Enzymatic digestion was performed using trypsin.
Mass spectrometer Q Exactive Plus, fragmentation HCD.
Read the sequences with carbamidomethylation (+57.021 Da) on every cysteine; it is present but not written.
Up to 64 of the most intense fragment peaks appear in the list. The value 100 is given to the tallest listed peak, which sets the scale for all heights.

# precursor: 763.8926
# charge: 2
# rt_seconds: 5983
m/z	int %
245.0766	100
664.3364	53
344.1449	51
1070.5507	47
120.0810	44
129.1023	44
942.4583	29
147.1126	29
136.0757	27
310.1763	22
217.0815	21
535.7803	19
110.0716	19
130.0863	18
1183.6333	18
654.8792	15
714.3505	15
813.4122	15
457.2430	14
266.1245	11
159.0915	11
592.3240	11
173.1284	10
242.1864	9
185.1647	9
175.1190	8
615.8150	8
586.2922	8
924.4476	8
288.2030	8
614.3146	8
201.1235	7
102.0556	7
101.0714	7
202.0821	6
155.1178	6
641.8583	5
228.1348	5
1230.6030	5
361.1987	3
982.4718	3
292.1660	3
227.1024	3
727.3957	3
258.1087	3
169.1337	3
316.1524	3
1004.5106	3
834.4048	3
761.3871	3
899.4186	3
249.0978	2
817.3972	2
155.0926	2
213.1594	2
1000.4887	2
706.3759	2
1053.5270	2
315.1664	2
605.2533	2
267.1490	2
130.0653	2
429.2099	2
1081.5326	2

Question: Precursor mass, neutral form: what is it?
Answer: It is 1525.771 Da, since (m/z − 1.00728) × 2 gives that value.

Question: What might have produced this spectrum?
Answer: DEVIKEVQEFYK (confident, 99%)

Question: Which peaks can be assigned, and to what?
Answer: b2 = 245.08, b3 = 344.14, b9 = 1070.55, F immonium = 120.08, y1-H2O = 129.10, y7 = 942.46, y1 = 147.11, Y immonium = 136.08, y2 = 310.18, a2 = 217.08, b9^2+ = 535.78, y1-NH3 = 130.09, y9 = 1183.63, y5 = 714.35, y6 = 813.41, y3 = 457.24, y9^2+ = 592.32, int. IK = 242.19, int. VI-CO = 185.16, y4 = 586.29, y7-H2O = 924.45, E immonium = 102.06, Q immonium = 101.07, y10^2+ = 641.86, int. VQ = 228.13, y2-H2O = 292.17, int. QE = 258.11, a3 = 316.15, int. VI = 213.16, y11^2+ = 706.38, b9-NH3 = 1053.53

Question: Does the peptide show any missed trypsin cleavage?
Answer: Cleavage was missed after K5, for a total of 1.

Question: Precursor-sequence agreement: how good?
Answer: Calculated m/z: 763.8905; error: +2.8 ppm.

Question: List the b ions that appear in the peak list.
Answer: b2, b3 and b9.